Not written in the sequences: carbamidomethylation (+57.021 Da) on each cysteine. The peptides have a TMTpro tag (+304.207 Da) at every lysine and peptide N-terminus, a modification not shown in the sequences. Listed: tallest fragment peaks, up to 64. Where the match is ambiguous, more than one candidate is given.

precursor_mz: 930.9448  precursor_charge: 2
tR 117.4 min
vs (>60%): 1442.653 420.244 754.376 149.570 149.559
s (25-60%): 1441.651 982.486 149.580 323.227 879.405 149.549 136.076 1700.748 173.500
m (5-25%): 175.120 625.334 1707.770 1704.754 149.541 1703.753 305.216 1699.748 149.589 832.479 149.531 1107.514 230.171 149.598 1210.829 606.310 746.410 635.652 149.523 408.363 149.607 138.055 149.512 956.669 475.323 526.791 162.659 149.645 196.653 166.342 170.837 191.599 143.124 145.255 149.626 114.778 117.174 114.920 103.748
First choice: N(deam)GSEADIDESLYSR (0.70) / something else (0.30)
Measured neutral mass: 1859.875 Da
Ion assignments: 175.120 y1; 625.334 y5; 754.376 y6; 982.486 y8; 1441.651 y13; 420.244 b1; 879.405 b6; 1107.514 b8; 136.076 imm. Y; 305.216 tag ion

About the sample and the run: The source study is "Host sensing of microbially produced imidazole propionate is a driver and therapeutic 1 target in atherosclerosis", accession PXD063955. Taxonomy: Mus musculus. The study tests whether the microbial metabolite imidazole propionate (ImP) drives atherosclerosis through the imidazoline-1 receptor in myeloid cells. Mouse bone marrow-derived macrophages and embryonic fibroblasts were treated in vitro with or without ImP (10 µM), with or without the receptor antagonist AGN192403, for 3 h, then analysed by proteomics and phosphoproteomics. Cleavage enzyme: trypsin. Instrument = Orbitrap Fusion; fragmentation = HCD.